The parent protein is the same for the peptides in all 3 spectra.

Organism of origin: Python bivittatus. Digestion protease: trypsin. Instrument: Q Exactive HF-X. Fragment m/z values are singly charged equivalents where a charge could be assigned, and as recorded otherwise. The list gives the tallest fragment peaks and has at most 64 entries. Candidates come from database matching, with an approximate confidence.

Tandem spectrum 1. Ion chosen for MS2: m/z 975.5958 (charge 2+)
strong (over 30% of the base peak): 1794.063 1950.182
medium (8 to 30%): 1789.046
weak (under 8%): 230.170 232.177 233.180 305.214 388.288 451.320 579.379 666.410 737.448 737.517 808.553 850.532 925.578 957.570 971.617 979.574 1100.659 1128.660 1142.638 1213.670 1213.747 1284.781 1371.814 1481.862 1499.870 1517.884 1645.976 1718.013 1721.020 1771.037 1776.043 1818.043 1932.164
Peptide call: [TMTpro]-K[TMTpro]AYELASQK[TMTpro]
Probability: 99%
Assignments:
mz,ion
305.214,tag ion
451.320,y1
579.379,y2
666.410,y3
737.448,y4
737.517,b1
808.553,b2
850.532,y5
971.617,b3
979.574,y6
1100.659,b4
1142.638,y7
1213.670,y8
1213.747,b5
1284.781,b6
1371.814,b7
1481.862,b8-H2O
1499.870,b8
1950.182,precursor

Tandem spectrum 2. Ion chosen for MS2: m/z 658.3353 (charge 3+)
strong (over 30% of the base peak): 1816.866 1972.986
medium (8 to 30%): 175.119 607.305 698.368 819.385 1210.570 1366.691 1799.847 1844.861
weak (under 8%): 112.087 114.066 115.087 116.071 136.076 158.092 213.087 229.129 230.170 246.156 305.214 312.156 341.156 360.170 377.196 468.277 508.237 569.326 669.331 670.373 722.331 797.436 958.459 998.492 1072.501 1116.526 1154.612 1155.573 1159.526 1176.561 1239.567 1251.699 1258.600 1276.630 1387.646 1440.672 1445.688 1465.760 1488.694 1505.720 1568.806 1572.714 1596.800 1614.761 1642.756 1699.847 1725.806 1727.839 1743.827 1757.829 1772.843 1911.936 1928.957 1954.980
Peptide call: [TMTpro]-YTEVSNRPDVMMAR
Probability: 99%
Assignments:
mz,ion
112.087,imm(R-NH3)
136.076,imm(Y)
158.092,y1-NH3
175.119,y1
229.129,y2-NH3
246.156,y2
305.214,tag ion
312.156,internal PDV
360.170,y3-NH3
377.196,y3
468.277,b1
508.237,y4
569.326,b2
607.305,y5
670.373,a3
698.368,b3
722.331,y6
797.436,b4
819.385,y7
958.459,y8-NH3
1072.501,y9-NH3
1154.612,b7
1159.526,y10-NH3
1176.561,y10
1258.600,y11-NH3
1366.691,b9
1387.646,y12-NH3
1465.760,b10
1488.694,y13-NH3
1505.720,y13
1568.806,a11
1596.800,b11
1699.847,a12
1727.839,b12
1972.986,precursor

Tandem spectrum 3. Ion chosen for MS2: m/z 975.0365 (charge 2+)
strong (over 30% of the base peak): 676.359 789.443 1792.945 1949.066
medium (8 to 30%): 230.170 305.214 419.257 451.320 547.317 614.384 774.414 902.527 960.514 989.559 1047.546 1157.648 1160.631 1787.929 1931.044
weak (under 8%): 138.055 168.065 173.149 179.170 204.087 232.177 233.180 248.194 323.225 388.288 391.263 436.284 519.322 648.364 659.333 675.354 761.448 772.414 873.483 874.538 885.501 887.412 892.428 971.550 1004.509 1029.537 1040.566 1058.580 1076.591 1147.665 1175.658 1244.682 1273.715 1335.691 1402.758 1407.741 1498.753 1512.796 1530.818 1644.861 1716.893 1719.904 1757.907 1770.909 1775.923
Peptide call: [TMTpro]-NQEIISSVC[Carbamidomethyl]YK[TMTpro]
Probability: 99%
Assignments:
mz,ion
305.214,tag ion
391.263,a1
419.257,b1
451.320,y1
519.322,a2
547.317,b2
614.384,y2
648.364,a3
659.333,b3-NH3
676.359,b3
761.448,a4
772.414,b4-NH3
774.414,y3
789.443,b4
873.483,y4
874.538,a5
885.501,b5-NH3
902.527,b5
960.514,y5
971.550,b6-H2O
989.559,b6
1029.537,y6-H2O
1047.546,y6
1058.580,b7-H2O
1076.591,b7
1147.665,a8
1157.648,b8-H2O
1160.631,y7
1175.658,b8
1273.715,y8
1335.691,b9
1402.758,y9
1498.753,b10
1512.796,y10-H2O
1530.818,y10
1949.066,precursor

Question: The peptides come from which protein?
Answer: Nebulette isoform X1 (NEBL, A0A9F2NVJ8).

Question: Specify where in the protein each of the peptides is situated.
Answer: YTEVSNRPDVMMAR (172-185), KAYELASQK (548-556), NQEIISSVCYK (683-693).

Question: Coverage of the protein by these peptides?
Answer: 3% of the sequence (34 out of 983 residues).